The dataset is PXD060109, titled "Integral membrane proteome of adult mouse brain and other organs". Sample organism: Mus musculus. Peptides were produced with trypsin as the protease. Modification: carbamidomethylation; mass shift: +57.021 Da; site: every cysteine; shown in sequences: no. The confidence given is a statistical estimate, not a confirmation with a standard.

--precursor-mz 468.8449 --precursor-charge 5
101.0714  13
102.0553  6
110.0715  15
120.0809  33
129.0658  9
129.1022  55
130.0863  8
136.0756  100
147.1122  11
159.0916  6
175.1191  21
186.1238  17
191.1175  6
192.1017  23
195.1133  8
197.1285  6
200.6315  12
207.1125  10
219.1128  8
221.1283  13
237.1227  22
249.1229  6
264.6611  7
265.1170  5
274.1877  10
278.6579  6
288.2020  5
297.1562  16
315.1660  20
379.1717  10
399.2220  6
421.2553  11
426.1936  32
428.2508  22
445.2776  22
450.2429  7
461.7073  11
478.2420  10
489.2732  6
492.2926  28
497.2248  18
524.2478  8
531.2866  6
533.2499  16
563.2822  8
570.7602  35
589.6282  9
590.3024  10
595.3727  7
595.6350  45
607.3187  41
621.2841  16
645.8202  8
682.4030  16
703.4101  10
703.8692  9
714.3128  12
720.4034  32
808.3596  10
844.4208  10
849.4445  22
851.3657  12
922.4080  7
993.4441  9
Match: GKELQPGSHVQSDKEIDAFVR
Confidence in the match: confident
Not ruled out: none
PTMs: none | Monoisotopic mass: 2339.1870 Da | Precursor mass error: +0.5 ppm | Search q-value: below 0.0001 | Species: Mus musculus
Assigned peaks:
- 175.1191: y1 +R
- 274.1877: y2 +V
- 421.2553: y3 +F
- 492.2926: y4 +A
- 607.3187: y5 +D
- 720.4034: y6 +I
- 849.4445: y7 +E
- 489.2732: y8^2+ +K
- 590.3024: y10^2+ +SD
- 703.8692: y12^2+ +VQ
- 844.4208: y15^2+ +GSH
- 563.2822: y15^3+
- 595.6350: y16^3+ +P
- 186.1238: b2 +GK
- 315.1660: b3 +E
- 428.2508: b4 +L
- 278.6579: b5^2+ +Q
- 645.8202: y11-NH3^2+
- 297.1562: b3-H2O
- 379.1717: internal PGSH
- 478.2420: internal PGSHV
- 101.0714: imm Q
- 102.0553: imm E
- 110.0715: imm H
- 120.0809: imm F
Probable second peptide in the scan: YTFAAHMDGTYK (3+, m/z 468.88): y1 147.1122, b2 265.1170, y6 714.3128, y7 851.3657, y8 922.4080, y9 993.4441